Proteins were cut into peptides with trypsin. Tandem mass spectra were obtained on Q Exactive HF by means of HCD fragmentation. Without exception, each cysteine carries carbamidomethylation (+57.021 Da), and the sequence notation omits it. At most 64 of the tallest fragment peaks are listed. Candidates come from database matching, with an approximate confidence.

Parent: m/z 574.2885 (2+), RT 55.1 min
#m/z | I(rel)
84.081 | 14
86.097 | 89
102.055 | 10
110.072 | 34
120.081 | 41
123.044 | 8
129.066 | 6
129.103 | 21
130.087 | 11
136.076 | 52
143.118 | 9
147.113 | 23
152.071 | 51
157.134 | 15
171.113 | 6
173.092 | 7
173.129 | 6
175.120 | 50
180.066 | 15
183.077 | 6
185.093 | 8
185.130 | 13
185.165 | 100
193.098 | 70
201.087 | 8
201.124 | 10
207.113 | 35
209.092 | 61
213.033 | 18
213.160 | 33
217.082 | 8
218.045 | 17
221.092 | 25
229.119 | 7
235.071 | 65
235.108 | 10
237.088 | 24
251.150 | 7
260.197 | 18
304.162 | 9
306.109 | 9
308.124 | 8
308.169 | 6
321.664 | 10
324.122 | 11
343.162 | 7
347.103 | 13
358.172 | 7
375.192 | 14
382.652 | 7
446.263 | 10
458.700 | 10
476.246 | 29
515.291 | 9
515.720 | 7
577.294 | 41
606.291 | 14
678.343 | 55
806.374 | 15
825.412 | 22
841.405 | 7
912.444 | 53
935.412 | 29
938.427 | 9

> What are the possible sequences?
#1 LVEAECADLK, very strong

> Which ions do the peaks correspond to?
- y1, 147.113
- y2, 260.197
- y4, 446.263
- y5, 606.291
- y7, 806.374
- y8, 935.412
- b2, 213.160
- y1-H2O, 129.103
- y1-NH3, 130.087
- a2, 185.165
- int. CAD, 347.103
- imm. K-NH3, 84.081
- imm. L/I, 86.097
- imm. E, 102.055

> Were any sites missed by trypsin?
Missed sites: 0.

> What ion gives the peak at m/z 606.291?
What appears at m/z 606.291 is y5, namely the last 5 residues (CADLK), charge 1+.

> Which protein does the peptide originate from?
Myosin-2 (myo-2, P12845, Caenorhabditis elegans), residues 958 to 967.